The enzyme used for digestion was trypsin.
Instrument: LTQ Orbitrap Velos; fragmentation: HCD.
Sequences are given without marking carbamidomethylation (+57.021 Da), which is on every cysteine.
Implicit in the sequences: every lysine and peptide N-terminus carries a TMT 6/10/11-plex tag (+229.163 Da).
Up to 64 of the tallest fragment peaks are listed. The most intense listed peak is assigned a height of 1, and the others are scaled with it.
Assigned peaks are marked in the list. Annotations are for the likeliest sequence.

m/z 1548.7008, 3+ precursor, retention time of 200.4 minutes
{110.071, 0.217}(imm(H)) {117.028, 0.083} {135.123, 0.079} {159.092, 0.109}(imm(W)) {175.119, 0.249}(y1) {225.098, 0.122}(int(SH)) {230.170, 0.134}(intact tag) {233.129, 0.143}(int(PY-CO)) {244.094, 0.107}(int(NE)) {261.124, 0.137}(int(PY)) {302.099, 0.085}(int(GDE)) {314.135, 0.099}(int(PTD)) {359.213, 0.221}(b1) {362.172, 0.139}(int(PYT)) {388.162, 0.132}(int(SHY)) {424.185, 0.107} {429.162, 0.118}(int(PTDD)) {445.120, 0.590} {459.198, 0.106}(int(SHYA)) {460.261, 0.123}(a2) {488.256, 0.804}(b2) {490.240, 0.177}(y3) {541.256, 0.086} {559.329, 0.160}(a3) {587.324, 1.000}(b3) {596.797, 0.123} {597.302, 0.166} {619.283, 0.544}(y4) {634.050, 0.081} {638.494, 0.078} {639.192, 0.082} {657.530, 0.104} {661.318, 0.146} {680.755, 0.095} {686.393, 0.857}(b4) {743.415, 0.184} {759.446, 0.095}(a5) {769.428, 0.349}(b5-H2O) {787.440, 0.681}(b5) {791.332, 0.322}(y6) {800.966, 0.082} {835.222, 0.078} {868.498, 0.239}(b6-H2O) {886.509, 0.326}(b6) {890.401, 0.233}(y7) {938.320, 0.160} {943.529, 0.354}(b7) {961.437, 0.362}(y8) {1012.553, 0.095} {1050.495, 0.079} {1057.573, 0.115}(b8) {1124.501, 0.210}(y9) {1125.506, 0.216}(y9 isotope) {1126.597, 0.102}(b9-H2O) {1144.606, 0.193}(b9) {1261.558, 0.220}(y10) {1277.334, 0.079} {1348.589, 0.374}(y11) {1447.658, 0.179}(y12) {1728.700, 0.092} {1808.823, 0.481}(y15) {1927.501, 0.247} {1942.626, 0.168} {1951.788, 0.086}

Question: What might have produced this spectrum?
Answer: EEVVTVGNSVNEGLNQPTDDSCFDPYTVSHYAVGDEWER (prob. 99%)

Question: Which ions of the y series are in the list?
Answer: y1, y3, y4, y6, y7, y8, y9, y10, y11, y12 and y15.

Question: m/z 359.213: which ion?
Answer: You are looking at b1 at m/z 359.213, which corresponds to the first residue (E), charge 1+.

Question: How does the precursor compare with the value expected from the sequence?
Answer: The theoretical value, m/z 1548.7031, yields a relative error of -1.5 ppm.